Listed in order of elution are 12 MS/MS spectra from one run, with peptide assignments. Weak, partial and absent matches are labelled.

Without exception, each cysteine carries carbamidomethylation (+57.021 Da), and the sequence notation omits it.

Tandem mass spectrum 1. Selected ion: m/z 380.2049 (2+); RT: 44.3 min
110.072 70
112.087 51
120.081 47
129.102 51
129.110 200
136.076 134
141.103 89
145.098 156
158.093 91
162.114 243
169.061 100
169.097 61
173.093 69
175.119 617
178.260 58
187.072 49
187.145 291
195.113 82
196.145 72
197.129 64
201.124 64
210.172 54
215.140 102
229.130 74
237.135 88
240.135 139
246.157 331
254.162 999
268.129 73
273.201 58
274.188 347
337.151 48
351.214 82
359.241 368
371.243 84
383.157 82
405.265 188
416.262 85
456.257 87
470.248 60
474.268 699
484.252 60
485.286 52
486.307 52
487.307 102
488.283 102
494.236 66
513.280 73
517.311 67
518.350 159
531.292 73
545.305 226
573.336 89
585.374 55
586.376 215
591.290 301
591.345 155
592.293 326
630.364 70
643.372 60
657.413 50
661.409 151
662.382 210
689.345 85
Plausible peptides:
  EGVDLAR, 98%
Calculated monoisotopic mass: 758.3923 Da
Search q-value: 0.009
Fragment assignments: [(112.087, "Imm-R-NH3"), (158.093, "y1-NH3"), (169.061, "b2-H2O"), (175.119, "y1"), (187.072, "b2"), (229.130, "y2-NH3"), (246.157, "y2"), (268.129, "b3-H2O"), (359.241, "y3"), (383.157, "b4-H2O"), (456.257, "y4-H2O"), (474.268, "y4"), (573.336, "y5"), (630.364, "y6")]

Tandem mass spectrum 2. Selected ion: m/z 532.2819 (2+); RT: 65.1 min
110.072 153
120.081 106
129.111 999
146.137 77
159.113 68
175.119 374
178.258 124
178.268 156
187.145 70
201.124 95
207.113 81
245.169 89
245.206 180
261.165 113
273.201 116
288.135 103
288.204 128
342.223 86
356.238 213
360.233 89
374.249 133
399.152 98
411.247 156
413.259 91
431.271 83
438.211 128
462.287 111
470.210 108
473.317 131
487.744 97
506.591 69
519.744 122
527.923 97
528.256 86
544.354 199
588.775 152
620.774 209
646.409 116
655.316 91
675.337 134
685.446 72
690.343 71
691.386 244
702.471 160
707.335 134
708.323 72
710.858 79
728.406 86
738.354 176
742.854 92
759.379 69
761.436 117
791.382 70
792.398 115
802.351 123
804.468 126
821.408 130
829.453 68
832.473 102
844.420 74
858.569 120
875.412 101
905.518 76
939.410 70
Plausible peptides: no peptide assigned

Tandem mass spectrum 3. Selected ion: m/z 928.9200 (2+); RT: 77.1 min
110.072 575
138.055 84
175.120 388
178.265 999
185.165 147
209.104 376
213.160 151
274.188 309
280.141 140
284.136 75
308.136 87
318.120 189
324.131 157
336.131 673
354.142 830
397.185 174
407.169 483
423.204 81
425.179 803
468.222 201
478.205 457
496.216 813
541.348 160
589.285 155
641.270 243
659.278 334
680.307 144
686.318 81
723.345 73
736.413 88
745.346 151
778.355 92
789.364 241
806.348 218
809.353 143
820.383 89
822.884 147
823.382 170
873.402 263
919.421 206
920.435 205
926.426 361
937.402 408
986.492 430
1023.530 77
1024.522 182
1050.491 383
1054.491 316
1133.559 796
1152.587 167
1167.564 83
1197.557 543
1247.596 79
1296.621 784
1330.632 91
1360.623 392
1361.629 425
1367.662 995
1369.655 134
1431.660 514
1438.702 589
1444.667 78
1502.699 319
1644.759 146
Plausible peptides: none found

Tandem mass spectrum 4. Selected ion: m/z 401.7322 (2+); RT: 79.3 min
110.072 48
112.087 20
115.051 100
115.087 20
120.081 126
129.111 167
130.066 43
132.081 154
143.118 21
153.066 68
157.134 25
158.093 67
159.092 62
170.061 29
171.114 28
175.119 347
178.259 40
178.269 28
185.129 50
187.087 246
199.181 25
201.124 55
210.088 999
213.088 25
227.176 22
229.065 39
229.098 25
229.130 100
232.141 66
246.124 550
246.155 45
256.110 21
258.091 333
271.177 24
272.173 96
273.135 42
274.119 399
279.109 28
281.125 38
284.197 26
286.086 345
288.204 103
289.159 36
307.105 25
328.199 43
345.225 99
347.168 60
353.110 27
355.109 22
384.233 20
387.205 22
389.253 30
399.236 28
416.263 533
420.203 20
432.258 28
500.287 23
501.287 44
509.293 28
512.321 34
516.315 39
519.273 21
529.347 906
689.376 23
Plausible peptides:
  SWIAVAR, 90%
Calculated monoisotopic mass: 801.4497 Da
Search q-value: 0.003
Fragment assignments: [(112.087, "Imm-R-NH3"), (143.118, "internal AV-CO"), (157.134, "internal IA-CO"), (158.093, "y1-NH3"), (159.092, "Imm-W"), (171.114, "internal AV"), (175.119, "y1"), (185.129, "internal IA"), (229.130, "y2-NH3"), (246.124, "a2"), (246.155, "y2"), (256.110, "b2-H2O"), (274.119, "b2"), (284.197, "internal IAV"), (328.199, "y3-NH3"), (345.225, "y3"), (387.205, "b3"), (399.236, "y4-NH3"), (416.263, "y4"), (512.321, "y5-NH3"), (529.347, "y5")]

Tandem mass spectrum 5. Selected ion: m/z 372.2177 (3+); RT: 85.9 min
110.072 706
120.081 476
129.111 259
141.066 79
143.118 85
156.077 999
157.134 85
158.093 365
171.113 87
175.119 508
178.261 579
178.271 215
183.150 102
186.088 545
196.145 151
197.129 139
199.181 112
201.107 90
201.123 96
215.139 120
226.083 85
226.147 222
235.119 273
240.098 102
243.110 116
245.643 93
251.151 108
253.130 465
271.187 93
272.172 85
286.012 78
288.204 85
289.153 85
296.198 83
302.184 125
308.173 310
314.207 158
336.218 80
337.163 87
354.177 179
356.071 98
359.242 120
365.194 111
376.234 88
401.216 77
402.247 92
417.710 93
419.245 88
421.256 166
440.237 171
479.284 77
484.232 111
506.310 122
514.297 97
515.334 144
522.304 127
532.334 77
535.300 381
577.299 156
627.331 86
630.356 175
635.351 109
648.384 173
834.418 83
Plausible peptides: unknown

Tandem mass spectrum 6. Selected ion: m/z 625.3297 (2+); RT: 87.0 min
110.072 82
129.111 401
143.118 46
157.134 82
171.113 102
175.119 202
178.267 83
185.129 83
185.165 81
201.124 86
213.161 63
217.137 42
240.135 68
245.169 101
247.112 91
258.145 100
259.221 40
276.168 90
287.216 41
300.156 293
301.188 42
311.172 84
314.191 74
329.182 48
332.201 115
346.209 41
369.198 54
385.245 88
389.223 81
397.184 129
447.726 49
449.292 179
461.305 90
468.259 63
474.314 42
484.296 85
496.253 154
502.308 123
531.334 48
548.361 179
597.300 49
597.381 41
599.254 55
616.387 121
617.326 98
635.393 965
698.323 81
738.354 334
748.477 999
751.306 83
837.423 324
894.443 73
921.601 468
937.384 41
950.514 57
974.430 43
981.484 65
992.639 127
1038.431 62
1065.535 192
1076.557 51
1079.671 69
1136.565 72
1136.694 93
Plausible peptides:
  IADIVNGYASAR, 90%
Calculated monoisotopic mass: 1248.6463 Da
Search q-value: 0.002
Fragment assignments: [(157.134, "a2"), (175.119, "y1"), (185.129, "b2"), (300.156, "b3"), (738.354, "y7"), (837.423, "y8"), (950.514, "y9"), (1065.535, "y10"), (1136.565, "y11")]

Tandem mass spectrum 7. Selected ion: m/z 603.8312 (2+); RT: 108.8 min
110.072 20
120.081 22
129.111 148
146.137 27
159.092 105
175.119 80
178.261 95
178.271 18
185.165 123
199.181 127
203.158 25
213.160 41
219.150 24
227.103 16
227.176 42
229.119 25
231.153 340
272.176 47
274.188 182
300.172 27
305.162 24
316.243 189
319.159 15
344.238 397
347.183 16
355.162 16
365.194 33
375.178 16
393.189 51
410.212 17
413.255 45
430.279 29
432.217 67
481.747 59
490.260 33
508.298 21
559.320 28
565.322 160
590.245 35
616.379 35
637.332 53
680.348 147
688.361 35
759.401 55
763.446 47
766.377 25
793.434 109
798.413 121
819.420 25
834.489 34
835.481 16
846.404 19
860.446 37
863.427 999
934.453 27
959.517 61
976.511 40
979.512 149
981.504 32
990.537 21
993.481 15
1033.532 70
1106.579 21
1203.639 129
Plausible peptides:
  EATAAFGVTLAR, 30%
  something else, 70%
Fragment assignments: [(120.081, "Imm-F"), (175.119, "y1"), (355.162, "b4-H2O"), (616.379, "y6"), (763.446, "y7"), (834.489, "y8")]
Likely interfering peptide: LIWLDGPVHR, 2+, precursor 603.34. Ions: b2 227.176, b3 413.255, y4 508.298, y5 565.322, y6 680.348, y7 793.434, y8 979.512

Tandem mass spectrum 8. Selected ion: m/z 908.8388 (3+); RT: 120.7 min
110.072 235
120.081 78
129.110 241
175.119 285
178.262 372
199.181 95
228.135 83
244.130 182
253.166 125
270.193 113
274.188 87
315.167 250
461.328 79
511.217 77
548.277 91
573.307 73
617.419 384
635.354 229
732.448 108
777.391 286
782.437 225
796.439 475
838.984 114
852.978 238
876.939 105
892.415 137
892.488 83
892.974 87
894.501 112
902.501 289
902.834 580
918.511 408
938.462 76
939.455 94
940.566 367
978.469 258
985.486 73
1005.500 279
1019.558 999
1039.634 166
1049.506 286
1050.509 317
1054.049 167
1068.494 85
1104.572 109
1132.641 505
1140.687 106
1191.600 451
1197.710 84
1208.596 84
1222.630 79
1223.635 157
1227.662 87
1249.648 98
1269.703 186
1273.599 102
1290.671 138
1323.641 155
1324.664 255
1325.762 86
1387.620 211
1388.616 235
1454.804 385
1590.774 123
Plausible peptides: no confident match

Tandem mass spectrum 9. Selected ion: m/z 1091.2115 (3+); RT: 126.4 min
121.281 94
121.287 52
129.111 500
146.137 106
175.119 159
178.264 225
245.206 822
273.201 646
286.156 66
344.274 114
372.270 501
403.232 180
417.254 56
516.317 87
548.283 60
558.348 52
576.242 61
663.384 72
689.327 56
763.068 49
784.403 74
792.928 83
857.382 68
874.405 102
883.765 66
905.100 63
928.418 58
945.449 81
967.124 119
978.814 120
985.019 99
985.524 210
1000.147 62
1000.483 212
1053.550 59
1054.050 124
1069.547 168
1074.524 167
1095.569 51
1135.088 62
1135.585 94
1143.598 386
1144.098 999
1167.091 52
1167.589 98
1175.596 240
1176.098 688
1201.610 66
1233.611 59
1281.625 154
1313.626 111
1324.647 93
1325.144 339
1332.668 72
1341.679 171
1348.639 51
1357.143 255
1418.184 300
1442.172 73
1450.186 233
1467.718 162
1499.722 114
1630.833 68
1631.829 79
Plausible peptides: unassigned

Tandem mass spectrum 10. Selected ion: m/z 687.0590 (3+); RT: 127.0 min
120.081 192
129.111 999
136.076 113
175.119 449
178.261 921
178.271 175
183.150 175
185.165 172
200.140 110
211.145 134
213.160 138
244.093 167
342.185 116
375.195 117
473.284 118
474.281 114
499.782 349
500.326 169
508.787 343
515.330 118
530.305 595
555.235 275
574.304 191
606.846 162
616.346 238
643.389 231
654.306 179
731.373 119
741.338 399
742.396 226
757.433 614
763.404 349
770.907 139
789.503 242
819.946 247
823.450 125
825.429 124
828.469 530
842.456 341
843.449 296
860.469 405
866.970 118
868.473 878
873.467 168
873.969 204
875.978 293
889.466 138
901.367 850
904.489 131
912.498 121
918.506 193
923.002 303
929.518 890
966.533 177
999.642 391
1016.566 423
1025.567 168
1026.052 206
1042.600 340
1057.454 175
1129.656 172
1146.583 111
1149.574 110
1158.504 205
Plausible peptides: no reliable match
Several fragments fit a peptide of similar m/z: SALTCEIQTGVCSVCYGR, 3+, precursor 687.64. Ions: y1 175.119, y4 555.235, y5 654.306, y6 741.338, y7 901.367, y9 1057.454, y10 1158.504

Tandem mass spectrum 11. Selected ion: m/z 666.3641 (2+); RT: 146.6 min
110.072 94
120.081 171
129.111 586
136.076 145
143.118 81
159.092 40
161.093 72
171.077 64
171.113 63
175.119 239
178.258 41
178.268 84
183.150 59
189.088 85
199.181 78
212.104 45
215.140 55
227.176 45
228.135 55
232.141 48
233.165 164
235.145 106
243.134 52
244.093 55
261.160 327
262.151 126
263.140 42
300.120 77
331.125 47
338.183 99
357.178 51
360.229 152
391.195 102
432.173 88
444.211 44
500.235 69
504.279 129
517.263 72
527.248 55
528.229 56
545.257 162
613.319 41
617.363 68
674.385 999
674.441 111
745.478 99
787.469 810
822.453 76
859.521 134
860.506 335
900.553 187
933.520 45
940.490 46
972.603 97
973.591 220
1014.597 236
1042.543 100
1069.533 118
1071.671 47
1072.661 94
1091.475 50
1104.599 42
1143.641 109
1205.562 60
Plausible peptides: no confident match

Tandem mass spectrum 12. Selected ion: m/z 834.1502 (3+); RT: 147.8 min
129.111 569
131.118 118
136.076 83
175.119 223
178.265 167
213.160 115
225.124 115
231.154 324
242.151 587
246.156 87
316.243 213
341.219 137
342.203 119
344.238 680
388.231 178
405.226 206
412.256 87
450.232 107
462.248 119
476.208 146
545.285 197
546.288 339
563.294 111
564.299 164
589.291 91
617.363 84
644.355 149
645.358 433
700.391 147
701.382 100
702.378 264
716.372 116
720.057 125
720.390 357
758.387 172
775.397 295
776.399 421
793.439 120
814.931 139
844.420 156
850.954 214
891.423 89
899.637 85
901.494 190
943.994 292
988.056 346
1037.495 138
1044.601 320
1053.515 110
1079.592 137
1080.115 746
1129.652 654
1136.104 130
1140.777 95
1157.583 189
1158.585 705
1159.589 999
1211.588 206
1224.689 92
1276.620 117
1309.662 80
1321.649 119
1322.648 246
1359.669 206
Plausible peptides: unknown

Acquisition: The sample was sourced from Rhizobium etli CFN 42. Digestion protease: trypsin. MS/MS on LTQ, fragmentation by HCD.